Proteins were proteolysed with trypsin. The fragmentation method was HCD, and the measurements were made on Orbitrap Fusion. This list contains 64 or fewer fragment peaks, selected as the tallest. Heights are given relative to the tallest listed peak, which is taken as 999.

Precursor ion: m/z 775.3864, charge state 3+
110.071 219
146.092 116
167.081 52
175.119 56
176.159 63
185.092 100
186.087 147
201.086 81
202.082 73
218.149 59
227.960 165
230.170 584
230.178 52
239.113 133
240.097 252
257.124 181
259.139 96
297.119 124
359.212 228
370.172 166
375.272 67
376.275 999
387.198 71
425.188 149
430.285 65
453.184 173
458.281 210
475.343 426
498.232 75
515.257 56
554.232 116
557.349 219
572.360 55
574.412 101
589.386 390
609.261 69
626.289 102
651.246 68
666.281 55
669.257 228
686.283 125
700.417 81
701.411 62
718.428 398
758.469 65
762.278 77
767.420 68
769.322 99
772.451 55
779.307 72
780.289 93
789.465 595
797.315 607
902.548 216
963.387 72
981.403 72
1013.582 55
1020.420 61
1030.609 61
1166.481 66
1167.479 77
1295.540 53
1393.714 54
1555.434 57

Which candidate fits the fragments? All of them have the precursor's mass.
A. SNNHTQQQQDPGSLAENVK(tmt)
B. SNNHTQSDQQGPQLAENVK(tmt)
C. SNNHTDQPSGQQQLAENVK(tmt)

C, that is, SNNHTDQPSGQQQLAENVK(tmt).

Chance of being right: 99%
Peak assignments:
mz,ion
110.071,imm(H)
167.081,int PS-H2O
185.092,int PS
186.087,int GQ
201.086,int AE
202.082,b_2
230.170,intact tag
239.113,int HT
257.124,int QQ
370.172,int QPSG
376.275,y_1
425.188,a_4
453.184,b_4
475.343,y_2
498.232,int PSGQQ
554.232,b_5
572.360,y_3-NH3
589.386,y_3
626.289,int PSGQQQ
651.246,b_6-H2O
669.257,b_6
700.417,y_4-H2O
718.428,y_4
769.322,a_7
779.307,b_7-H2O
780.289,b_7-NH3
789.465,y_5
797.315,b_7
902.548,y_6
963.387,b_9-H2O
981.403,b_9
1013.582,y_7-NH3
1020.420,b_10-H2O
1030.609,y_7
1166.481,b_11
1167.479,b_11 iso1